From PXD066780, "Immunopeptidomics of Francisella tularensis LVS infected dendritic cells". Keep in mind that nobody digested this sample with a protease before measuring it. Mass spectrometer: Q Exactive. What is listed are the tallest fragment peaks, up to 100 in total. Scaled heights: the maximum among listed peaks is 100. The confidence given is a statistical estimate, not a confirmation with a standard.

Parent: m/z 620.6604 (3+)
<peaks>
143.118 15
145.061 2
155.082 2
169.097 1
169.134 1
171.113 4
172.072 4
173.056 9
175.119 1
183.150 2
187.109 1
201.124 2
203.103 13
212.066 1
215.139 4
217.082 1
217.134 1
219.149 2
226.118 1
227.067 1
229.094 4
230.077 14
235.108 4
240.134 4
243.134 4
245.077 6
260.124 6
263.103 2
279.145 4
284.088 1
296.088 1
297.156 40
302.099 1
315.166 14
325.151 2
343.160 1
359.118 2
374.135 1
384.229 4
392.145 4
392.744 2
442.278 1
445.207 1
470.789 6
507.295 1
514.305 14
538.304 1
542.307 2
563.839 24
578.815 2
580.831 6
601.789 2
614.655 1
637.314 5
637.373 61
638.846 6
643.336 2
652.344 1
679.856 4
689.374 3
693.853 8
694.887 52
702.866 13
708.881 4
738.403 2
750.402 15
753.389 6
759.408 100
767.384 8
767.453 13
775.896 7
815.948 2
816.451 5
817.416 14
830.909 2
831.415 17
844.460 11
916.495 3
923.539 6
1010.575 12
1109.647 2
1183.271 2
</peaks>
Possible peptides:
* GDGIEDFVSGVPRAARTL: almost certain, 99%
Calculated mass: 1858.9537 Da
Precursor error: +3.0 ppm
Matched intensity: 66%
Bonds covered: 10 of 17
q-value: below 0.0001
Protein match: Integrin alpha-V (Itgav, P43406)
Ion assignments: 143.118 (internal GI-CO) | 145.061 (a2) | 169.097 (internal VS-H2O) | 171.113 (internal GI) | 173.056 (b2) | 187.109 (internal VS) | 212.066 (b3-H2O) | 215.139 (y2-H2O) | 217.082 (internal ED-CO) | 227.067 (internal ED-H2O) | 230.077 (b3) | 235.108 (internal DF-CO) | 243.134 (internal IE) | 245.077 (internal ED) | 263.103 (internal DF) | 315.166 (a4) | 325.151 (b4-H2O) | 343.160 (b4) | 374.135 (internal EDF-H2O) | 384.229 (y7-NH3^2) | 392.145 (internal EDF) | 392.744 (y7^2) | 442.278 (y8^2) | 470.789 (y9^2) | 514.305 (y10^2) | 563.839 (y11^2) | 614.655 (p-H2O^3) | 637.373 (y12^2) | 694.887 (y13^2) | 750.402 (y14-H2O^2) | 759.408 (y14^2) | 767.453 (y7-NH3) | 815.948 (y15^2) | 844.460 (y16^2) | 923.539 (y9-NH3) | 1010.575 (y10-NH3) | 1109.647 (y11-NH3)